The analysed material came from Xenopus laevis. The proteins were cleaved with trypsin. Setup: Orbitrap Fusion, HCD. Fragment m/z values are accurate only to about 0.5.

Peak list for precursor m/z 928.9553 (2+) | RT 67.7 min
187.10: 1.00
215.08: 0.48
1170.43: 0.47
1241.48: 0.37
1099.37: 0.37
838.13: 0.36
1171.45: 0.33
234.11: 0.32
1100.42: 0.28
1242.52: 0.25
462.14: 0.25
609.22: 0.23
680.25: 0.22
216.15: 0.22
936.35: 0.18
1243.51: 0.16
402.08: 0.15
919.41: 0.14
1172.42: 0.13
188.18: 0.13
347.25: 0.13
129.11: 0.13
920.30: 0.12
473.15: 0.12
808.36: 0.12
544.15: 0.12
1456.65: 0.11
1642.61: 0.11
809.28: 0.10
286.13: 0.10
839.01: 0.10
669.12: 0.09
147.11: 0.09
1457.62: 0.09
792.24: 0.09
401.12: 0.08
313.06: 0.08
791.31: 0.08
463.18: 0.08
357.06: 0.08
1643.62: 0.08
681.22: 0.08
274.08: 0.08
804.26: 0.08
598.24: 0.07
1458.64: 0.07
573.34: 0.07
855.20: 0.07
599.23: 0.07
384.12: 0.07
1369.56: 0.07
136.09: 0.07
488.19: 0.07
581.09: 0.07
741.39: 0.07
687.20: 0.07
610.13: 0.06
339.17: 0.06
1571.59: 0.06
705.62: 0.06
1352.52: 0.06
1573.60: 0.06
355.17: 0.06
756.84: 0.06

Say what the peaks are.
187.10 is a2; 215.08 is b2; 1170.43 is y10; 1241.48 is y11; 1099.37 is y9; 1171.45 is y10 iso1; 234.11 is y2; 1100.42 is y9 iso1; 1242.52 is y11 iso1; 462.14 is y4; 609.22 is y5; 680.25 is y6; 936.35 is y8; 347.25 is y3; 808.36 is y7; 1456.65 is y13; 1642.61 is y15; 286.13 is b3; 669.12 is b7-H2O; 147.11 is y1; 1457.62 is y13 iso1; 401.12 is b4; 791.31 is y7-NH3; 463.18 is y4 iso1; 1643.62 is y15 iso1; 681.22 is y6 iso1; 598.24 is b6-H2O; 384.12 is b4-NH3; 1369.56 is y12; 136.09 is immonium Y; 488.19 is b5; 687.20 is b7; 610.13 is y5 iso1; 1571.59 is y14; 1352.52 is y12-NH3

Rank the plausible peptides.
TIADSQAAYQQAFDISK
Posterior probability: 99%

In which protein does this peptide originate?
Tyrosine 3-monooxygenase/tryptophan 5-monooxygenase activation protein theta S homeolog (ywhaq.S, Q7ZXH6), residues 141 to 157.

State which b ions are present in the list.
b2, b3, b4, b5 and b7.

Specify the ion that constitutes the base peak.
It is a2 at m/z 187.10: the first 2 residues (TI), charge 1+, minus CO.